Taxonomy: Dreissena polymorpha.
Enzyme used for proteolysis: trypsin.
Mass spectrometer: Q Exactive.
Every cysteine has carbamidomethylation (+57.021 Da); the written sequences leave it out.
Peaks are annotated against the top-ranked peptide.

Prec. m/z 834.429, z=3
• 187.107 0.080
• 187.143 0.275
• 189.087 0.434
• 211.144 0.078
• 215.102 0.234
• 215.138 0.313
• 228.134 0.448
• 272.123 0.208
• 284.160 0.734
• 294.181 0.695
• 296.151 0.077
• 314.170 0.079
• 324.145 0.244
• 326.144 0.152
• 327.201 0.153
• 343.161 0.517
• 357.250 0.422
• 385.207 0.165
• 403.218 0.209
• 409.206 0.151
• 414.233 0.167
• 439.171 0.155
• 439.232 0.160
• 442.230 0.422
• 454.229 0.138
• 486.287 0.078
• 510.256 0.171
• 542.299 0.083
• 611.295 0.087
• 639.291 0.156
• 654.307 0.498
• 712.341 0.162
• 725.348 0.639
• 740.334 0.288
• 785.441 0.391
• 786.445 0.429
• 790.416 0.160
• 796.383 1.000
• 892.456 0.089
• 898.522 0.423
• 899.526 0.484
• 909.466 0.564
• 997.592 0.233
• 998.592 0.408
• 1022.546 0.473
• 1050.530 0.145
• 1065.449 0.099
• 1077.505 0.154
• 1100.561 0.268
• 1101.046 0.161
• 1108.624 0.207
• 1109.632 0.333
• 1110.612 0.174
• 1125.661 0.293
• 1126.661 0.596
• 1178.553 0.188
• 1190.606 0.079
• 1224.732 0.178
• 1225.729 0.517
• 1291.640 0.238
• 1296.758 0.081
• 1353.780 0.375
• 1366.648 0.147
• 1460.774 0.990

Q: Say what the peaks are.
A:
ion	m/z
b2	189.09
b3-H2O	284.16
y2	294.18
PNN internal	326.14
b4-H2O	385.21
b4	403.22
y3	409.21
DWH internal	439.17
PNNI internal	439.23
y4	510.26
y6	654.31
y7	725.35
y15-H2O++	790.42
y8	796.38
y16++	892.46
y9	909.47
y10	1022.55
y20++	1100.56
b12	1366.65
y14	1460.77

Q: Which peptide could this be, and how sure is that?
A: STITSLDWHPNNILIAAGSTDFK
Probability correct: 0.99
Probably co-isolated: VDVGAVQVLGLEEPIK (2+), giving b2 215.10, b3 314.17, y3 357.25, b5 442.23, y7 785.44, y8 898.52, y9 997.59